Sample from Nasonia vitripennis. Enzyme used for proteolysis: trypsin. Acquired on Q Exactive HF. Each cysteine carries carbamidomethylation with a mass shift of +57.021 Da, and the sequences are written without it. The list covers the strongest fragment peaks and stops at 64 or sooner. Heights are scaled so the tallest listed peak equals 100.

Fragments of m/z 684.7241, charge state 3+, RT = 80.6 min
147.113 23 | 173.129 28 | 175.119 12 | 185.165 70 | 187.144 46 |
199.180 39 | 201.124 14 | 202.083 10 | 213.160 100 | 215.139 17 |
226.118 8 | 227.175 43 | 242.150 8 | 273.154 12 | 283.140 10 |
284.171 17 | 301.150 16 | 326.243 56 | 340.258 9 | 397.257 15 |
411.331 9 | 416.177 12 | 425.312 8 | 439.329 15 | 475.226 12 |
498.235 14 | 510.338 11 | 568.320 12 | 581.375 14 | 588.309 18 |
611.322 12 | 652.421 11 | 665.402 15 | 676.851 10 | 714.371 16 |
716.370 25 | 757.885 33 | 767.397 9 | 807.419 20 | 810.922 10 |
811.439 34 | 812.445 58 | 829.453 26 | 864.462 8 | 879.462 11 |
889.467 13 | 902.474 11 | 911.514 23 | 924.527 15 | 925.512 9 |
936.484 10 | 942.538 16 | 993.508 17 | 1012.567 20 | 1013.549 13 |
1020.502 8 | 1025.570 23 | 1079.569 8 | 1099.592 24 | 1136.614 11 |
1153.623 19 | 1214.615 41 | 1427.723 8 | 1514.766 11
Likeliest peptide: VLLLVSGGVDSTVCAALLHK, probability 99%
Modified residues: only the fixed ones
Chemical formula: C91H158N24O27S
Calculated monoisotopic mass: 2051.1449 Da
Precursor mass error: +2.7 ppm
Explained intensity: 60%
Cleavages seen: 16 of 19
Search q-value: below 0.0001
Protein's organism: Nasonia vitripennis
Neutral mass: 2051.150 Da
Order taken from the database: V1-L2, G7-V9
Peak identities:
y(1)	147.113
int(TV-CO)	173.129
a(2)	185.165
int(LL-CO)	199.180
int(TV)	201.124
int(SGG)	202.083
b(2)	213.160
int(LL)	227.175
y(2)	284.171
int(VSGG)	301.150
b(3)	326.243
int(LLL)	340.258
y(3)	397.257
a(4)	411.331
b(4)	439.329
y(4)	510.338
y(5)	581.375
y(6)	652.421
y(13)-H2O(2+)	676.851
y(14)(2+)	714.371
y(15)(2+)	757.885
y(16)(2+)	807.419
y(7)	812.445
y(8)	911.514
y(9)	1012.567
y(10)	1099.592
y(11)	1214.615
y(14)	1427.723
y(15)	1514.766